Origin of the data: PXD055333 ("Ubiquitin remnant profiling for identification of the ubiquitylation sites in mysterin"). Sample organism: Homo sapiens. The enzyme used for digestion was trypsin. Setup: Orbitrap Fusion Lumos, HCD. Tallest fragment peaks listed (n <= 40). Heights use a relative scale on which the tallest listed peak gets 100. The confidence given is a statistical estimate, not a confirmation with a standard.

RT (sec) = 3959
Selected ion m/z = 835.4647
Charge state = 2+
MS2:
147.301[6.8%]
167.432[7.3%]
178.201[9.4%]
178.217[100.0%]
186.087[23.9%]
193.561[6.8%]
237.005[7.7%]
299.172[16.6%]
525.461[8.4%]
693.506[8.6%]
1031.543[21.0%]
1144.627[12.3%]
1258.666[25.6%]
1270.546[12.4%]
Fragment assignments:
  1031.543 y8
  1144.627 y9
  1258.666 y10
  186.087 b2
  299.172 b3
Sequences that fit:
* GQILNLTQALK[GG]DNK: 80%
* GQILNLTQALKDNK[GG]: 5%
The site of the modification is ambiguous.
Observed mass: 1668.915 Da